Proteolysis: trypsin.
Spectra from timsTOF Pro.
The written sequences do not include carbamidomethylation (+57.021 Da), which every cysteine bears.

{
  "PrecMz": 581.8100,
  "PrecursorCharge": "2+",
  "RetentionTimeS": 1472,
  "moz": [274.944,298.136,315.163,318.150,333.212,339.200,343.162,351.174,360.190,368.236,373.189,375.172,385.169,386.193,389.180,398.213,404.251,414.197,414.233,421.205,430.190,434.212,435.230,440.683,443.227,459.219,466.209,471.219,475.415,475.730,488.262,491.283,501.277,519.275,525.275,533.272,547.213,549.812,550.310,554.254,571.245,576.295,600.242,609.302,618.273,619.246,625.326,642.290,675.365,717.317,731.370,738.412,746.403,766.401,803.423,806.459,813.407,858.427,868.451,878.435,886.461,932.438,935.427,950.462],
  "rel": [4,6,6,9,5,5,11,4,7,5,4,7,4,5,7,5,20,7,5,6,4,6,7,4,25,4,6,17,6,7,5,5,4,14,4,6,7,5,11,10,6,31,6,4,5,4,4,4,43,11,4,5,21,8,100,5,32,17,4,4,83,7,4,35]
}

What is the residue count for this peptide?
Peptide length = 12 residues.

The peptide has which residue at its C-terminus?
It is lysine (K).

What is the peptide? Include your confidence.
VIM(+15.99)GAVGDAVSK (0.99)

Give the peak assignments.
y3 (333.212) | y4 (404.251) | y5 (519.275) | y6 (576.295) | y7 (675.365) | y8 (746.403) | y9 (803.423) | y10 (950.462) | y10++ (475.730) | b3 (360.190) | b5 (488.262) | y10-CH4SO (886.461) | y10-H2O (932.438) | parent-CH4SO++ (549.812) | internal AVGD (343.162)